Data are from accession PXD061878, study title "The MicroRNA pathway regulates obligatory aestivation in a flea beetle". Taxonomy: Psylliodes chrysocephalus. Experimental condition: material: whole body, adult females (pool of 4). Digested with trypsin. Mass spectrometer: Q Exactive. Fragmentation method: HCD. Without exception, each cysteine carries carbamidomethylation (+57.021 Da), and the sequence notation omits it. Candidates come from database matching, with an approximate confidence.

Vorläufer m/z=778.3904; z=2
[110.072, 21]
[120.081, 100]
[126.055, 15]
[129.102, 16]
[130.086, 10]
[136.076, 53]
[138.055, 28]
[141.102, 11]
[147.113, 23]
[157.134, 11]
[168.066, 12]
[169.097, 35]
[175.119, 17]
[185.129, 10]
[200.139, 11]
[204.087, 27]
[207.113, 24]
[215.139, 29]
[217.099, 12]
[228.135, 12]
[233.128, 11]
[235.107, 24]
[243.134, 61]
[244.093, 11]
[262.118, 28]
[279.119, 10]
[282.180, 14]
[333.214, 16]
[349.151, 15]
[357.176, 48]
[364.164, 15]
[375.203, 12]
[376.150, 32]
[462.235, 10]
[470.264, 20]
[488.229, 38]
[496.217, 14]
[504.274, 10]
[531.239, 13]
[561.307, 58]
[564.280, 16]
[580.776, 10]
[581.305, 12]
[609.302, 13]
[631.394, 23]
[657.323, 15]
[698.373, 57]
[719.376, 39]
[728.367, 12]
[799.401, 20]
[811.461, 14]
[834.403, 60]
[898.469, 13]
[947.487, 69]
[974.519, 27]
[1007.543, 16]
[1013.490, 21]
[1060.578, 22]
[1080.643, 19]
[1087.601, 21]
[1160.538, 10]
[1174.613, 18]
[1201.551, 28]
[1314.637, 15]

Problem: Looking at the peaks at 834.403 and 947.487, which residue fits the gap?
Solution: The step is 113.084; leucine or isoleucine (L/I) has residue mass 113.084 and matches it.

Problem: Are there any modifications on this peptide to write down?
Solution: The answer is no.

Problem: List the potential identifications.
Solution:
#1 FSFNLLDGTPMSVK | good

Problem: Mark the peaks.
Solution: 147.113 y1 | 333.214 y3 | 561.307 y5 | 719.376 y7 | 834.403 y8 | 947.487 y9 | 1060.578 y10 | 1174.613 y11 | 235.107 b2 | 496.217 b4 | 609.302 b5 | 129.102 y1-18 | 130.086 y1-17 | 217.099 b2-18 | 364.164 b3-18 | 207.113 a2 | 581.305 a5 | 349.151 int(SFN) | 375.203 int(FNL) | 462.235 int(SFNL) | 120.081 imm(F)